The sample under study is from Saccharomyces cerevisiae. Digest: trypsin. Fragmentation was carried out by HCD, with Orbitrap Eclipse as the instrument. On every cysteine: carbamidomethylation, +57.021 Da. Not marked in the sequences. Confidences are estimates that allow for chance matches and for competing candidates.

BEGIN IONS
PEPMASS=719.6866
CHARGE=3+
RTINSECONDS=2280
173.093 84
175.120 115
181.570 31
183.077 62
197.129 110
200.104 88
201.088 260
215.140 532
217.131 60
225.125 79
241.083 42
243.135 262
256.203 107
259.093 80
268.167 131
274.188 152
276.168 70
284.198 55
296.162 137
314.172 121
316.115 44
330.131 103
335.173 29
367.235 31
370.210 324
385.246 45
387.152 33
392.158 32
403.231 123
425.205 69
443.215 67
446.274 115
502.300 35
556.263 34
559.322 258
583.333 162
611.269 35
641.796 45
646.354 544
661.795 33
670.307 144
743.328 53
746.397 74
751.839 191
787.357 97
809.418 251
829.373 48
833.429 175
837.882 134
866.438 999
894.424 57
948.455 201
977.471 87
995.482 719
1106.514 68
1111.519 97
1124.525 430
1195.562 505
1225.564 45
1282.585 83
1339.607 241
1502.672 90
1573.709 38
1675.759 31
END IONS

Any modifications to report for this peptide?
Yes, this peptide has acetylation on K3 and acetylation on K16.

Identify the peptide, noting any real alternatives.
* AQK[Acetyl]LTAYGGNYDSYHK[Acetyl]TR [90%]

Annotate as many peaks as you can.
{"370.210": "b3", "1339.607": "y11", "948.455": "y7", "751.839": "y12++", "833.429": "y6", "583.333": "y4", "670.307": "y11++", "837.882": "y14++", "175.120": "y1", "446.274": "y3", "787.357": "y13++", "1111.519": "y8", "1502.672": "y12", "200.104": "b2", "1282.585": "y10", "746.397": "y5", "276.168": "y2", "183.077": "b2-NH3", "894.424": "y15++", "743.328": "y12-NH3++", "829.373": "y14-NH3++", "1225.564": "y9", "385.246": "internal K[Acetyl]LT", "641.796": "y10++", "1573.709": "y13", "556.263": "y8++", "661.795": "y11-NH3++", "392.158": "internal YGGN", "367.235": "internal K[Acetyl]LT-H2O"}

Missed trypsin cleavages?
None.